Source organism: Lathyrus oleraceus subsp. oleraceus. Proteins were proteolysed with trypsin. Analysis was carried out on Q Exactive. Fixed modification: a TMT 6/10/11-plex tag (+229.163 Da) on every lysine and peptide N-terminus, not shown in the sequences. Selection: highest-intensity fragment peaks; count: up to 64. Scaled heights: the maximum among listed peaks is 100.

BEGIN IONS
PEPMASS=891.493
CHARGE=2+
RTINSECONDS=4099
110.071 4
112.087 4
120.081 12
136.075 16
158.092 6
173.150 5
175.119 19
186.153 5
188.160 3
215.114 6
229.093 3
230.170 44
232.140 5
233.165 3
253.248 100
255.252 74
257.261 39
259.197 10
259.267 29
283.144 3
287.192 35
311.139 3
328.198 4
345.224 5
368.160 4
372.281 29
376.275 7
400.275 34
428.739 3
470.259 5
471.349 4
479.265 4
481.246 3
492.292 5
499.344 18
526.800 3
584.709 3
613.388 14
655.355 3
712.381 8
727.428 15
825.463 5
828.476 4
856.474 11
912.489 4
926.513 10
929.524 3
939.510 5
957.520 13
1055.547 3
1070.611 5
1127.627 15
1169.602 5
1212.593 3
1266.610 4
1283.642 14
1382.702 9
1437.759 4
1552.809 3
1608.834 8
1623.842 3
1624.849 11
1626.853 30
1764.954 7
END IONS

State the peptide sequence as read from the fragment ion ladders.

The precursor ion (m/z 891.493, charge 2+) has a neutral mass of 1780.971 Da.

y ladder (C-terminus first), start = water + proton (19.018):
y1 175.119: +156.101 = R
y2 232.140: +57.021 = G
y3 345.224: +113.084 = L/I
y4 492.292: +147.068 = F
y5 655.355: +163.063 = Y
y6 712.381: +57.026 = G
y7 825.463: +113.082 = L/I
y8 926.513: +101.050 = T
y9 1055.547: +129.034 = E
y10 1169.602: +114.055 = N
y11 1283.642: +114.040 = N
y12 1382.702: +99.060 = V
Subtracting the last y ion from MH+: 399.28 = a gap that fits A + V, or G + L/I, after taking off the terminal +229.16 (order open)

Reading the b ions from the N-terminus, with a proton (1.007) as the start:
b1 287.192: +286.185 = G with the terminal +229.16
b2 400.275: +113.083 = L/I
b3 499.344: +99.069 = V
b4 613.388: +114.044 = N
b5 727.428: +114.040 = N
b6 856.474: +129.046 = E
b7 957.520: +101.046 = T
b8 1070.611: +113.091 = L/I
b9 1127.627: +57.016 = G
b11 1437.759: +310.132 = a gap that fits F + Y (order open)
Difference between MH+ less water and the last b ion: 326.21 = an unread stretch

Spectrum assigned to GIVNNETLGYFIGR (calc. 1780.967 Da). Caveat: nothing in these steps tells L from I.

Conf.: firm
Identified fragments:
112.087: imm(R-NH3)
120.081: imm(F)
136.075: imm(Y)
158.092: y1-NH3
175.119: y1
215.114: y2-NH3
229.093: int. NN
230.170: tag ion
232.140: y2
259.197: a1
283.144: int. YF-CO
287.192: b1
311.139: int. YF
328.198: y3-NH3
345.224: y3
368.160: int. GYF
372.281: a2
400.275: b2
471.349: a3
481.246: int. LGYF
492.292: y4
499.344: b3
613.388: b4
655.355: y5
712.381: y6
727.428: b5
825.463: y7
828.476: a6
856.474: b6
926.513: y8
929.524: a7
939.510: b7-H2O
957.520: b7
1055.547: y9
1070.611: b8
1127.627: b9
1169.602: y10
1266.610: y11-NH3
1283.642: y11
1382.702: y12
1437.759: b11